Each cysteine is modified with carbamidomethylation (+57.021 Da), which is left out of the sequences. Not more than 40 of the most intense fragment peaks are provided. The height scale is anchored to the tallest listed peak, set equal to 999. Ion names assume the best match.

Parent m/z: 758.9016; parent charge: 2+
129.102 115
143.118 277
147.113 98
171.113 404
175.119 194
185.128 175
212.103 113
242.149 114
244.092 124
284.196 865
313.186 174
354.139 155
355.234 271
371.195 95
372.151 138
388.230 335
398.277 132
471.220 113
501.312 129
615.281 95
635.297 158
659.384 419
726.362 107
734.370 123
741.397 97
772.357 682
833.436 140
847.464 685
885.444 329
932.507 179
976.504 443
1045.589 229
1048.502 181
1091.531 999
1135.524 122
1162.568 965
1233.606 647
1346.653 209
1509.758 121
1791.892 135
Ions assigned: 175.12 (y1 +R) | 388.23 (y3 +GK(+27.99)) | 501.31 (y4 +I) | 659.38 (y6 +GT) | 847.46 (y8 +ST) | 976.50 (y9 +E) | 1091.53 (y10 +D) | 1162.57 (y11 +A) | 1233.61 (y12 +A) | 171.11 (b2 +GI) | 284.20 (b3 +L) | 355.23 (b4 +A) | 143.12 (a2) | 185.13 (internal-LA) | 371.20 (internal-LAAD)
Top candidate: GILAADESTGTIGK(+27.99)R
Probability: 90%
Mods: formylation on K14
Formula: C63H109N19O24
Monoisotopic mass: 1515.7893 Da
Precursor mass error: -0.4 ppm
Explained intensity: 62%
Cleavages seen: 10 of 14
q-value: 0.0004
Precursor neutral mass: 1515.789 Da
Order taken from the database: G1-I2, S8-T9, G10-T11, G13-K14

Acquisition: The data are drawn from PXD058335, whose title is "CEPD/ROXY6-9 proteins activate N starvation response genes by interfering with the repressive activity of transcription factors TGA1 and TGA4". The sample under study is from Arabidopsis thaliana. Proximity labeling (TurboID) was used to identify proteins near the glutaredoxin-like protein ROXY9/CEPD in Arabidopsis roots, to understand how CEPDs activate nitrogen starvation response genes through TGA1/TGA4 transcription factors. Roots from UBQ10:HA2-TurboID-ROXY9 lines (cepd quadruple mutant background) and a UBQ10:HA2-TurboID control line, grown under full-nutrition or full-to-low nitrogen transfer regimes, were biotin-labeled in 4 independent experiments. Sample conditions: strain: Col-0; material: root; treatment: biotin 150 µM, 1 h; extract: streptavidin pull-down of biotinylated proteins. The protease used was trypsin. The instrument used was Q Exactive HF. Fragment m/z values are singly charged equivalents where a charge could be assigned, and as recorded otherwise.